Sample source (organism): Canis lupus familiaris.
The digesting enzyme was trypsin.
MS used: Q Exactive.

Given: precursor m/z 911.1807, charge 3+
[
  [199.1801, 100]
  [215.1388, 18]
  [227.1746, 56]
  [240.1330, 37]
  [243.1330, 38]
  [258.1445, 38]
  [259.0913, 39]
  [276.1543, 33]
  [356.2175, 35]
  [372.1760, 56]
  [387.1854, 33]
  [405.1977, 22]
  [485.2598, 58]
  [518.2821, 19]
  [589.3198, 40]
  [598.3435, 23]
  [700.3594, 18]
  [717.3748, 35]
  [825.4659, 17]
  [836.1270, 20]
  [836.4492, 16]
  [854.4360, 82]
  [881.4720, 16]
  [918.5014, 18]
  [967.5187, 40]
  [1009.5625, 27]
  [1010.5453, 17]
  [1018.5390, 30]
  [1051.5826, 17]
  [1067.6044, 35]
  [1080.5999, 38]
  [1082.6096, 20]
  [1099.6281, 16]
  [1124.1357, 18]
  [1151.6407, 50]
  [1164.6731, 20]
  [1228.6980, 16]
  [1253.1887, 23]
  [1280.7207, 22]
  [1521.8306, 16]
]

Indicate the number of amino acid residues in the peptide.
It has 23 residues.

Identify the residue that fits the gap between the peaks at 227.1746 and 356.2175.
Subtraction gives 129.0429, which matches the residue mass of glutamate (E) (129.0426).

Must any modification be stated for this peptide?
No, none.

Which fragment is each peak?
276.1543 y2; 405.1977 y3; 518.2821 y4; 589.3198 y5; 717.3748 y6; 854.4360 y7; 967.5187 y8; 1080.5999 y9; 1151.6407 y10; 1521.8306 y13; 1067.6044 y18 2+; 1124.1357 y19 2+; 1253.1887 y21 2+; 227.1746 b2; 356.2175 b3; 485.2598 b4; 598.3435 b5; 825.4659 b7; 1082.6096 b9; 1228.6980 b21 2+; 258.1445 y2-H2O; 387.1854 y3-H2O; 700.3594 y6-NH3; 881.4720 y15-NH3 2+; 199.1801 a2; 215.1388 int. LE-CO; 243.1330 int. LE; 259.0913 int. EE; 372.1760 int. LEE

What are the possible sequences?
LLEELVQKEKELQALLHQAIEEK
Conf.: 99%

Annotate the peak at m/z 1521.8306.
Ion y13 is the peak at m/z 1521.8306: the last 13 residues (ELQALLHQAIEEK), charge 1+.

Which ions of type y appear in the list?
y2, y3, y4, y5, y6, y7, y8, y9, y10, y13, y18, y19 and y21.